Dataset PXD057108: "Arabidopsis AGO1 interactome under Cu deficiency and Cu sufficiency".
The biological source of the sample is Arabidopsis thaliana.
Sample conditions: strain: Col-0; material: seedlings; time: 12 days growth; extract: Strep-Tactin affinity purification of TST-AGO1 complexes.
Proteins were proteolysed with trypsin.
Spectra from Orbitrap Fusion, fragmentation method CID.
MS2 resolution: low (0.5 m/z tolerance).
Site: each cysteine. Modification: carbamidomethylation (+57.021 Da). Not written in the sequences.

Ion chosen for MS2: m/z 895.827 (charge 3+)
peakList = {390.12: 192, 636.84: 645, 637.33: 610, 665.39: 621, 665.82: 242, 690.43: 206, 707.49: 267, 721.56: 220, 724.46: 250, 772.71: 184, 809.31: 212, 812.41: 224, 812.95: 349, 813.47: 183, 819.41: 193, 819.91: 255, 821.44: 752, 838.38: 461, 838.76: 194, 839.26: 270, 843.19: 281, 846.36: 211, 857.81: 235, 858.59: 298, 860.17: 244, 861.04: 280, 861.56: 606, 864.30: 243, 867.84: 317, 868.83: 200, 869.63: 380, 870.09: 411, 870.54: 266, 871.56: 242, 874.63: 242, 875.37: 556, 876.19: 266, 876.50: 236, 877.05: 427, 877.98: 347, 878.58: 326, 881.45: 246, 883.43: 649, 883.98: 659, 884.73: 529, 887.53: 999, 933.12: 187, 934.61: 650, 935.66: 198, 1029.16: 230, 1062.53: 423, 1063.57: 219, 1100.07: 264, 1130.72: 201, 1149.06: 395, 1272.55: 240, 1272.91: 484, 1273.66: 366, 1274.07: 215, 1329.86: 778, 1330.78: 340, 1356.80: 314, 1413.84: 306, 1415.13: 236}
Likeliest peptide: YKPIQSAVPGTTLGPIQINAFVGGEK (fairly confident)
Modified residues: none; Monoisotopic mass: 2684.4538 Da; Intensity explained: 35%; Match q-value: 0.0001
Marked peaks:
- 887.53: b8
- 1329.86: y13
- 821.44: y8
- 934.61: y9
- 665.39: y13++
- 1272.91: y12
- 1062.53: y10
- 1149.06: y23++ or b22++
- 812.95: b16++
- 1330.78: y13 M+1
- 1356.80: b13
- 1413.84: b14
- 707.49: y7 or b14++
- 1063.57: y10 M+1
- 690.43: y7-NH3
- 935.66: y9 M+1
- 390.12: y4
- 933.12: b18++
- 772.71: y15++